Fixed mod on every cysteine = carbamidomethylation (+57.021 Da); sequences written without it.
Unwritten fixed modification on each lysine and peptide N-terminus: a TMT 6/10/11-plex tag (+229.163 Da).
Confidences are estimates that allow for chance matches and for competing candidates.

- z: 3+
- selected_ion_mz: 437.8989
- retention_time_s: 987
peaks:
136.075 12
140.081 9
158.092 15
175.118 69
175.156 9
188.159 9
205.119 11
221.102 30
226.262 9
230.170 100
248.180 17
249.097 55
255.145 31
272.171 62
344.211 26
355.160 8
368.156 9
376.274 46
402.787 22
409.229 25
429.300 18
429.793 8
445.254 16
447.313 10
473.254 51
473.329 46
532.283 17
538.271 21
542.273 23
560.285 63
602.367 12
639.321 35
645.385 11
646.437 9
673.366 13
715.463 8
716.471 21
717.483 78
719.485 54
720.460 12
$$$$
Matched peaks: 158.092 y1-NH3 | 175.118 y1 | 205.119 y3 2+ | 230.170 intact tag | 255.145 y2-NH3 | 272.171 y2 | 344.211 b1 | 368.156 int. TEH | 409.229 y3 | 473.254 b2 | 538.271 y4 | 542.273 b3-H2O | 560.285 b3 | 639.321 y5 | 673.366 b4
Best candidate: NESLTEHPR
Match confidence: very high, 99%
Precursor error: -2.5 ppm | Explained intensity: 50% | Bond coverage: 8 of 8 | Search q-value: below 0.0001 | Protein's organism: Homo sapiens | Precursor neutral mass: 1310.675 Da

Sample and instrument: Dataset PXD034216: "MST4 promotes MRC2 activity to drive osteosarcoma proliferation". Species: Homo sapiens. Recorded for this sample: strain: SaOS-2; material: osteosarcoma cells; tmt mix: MST4 overexpression and empty vector control, three replicates each. Enzyme: trypsin. MS/MS on Orbitrap Fusion, fragmentation by HCD.